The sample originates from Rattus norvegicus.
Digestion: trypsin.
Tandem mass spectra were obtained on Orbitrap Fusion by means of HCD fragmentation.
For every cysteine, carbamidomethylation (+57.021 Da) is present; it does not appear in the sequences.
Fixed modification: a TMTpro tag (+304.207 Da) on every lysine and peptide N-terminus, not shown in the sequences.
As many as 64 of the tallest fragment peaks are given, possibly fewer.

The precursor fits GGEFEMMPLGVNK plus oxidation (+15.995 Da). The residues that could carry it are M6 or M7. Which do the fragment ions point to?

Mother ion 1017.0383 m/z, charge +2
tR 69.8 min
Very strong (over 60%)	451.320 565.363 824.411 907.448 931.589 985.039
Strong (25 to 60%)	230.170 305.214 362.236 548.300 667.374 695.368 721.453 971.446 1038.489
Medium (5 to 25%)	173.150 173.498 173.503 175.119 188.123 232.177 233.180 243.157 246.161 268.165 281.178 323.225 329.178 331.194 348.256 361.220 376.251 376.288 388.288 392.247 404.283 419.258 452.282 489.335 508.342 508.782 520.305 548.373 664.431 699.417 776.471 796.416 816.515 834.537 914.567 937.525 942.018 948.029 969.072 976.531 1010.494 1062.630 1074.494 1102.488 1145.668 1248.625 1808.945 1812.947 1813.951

For b6 at 971.446 and y7 at 1062.630, M6 gives a match and placement on M7 gives none. Modified at M6: GGEFEM[Oxidation]MPLGVNK.

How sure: 99%
Explained peaks: int PLG = 268.165, tag ion = 305.214, b1 = 362.236, b2 = 419.258, y1 = 451.320, a3 = 520.305, b3 = 548.300, y2 = 565.363, y3 = 664.431, a4 = 667.374, b4 = 695.368, y4 = 721.453, a5 = 796.416, b5 = 824.411, y5 = 834.537, b6-CH4SO = 907.448, y6-NH3 = 914.567, y6 = 931.589, b6 = 971.446, precursor-CH4SO^2+ = 985.039, b7-CH4SO = 1038.489, y7 = 1062.630, a7 = 1074.494, b7 = 1102.488, y8-CH4SO = 1145.668, b9-CH4SO = 1248.625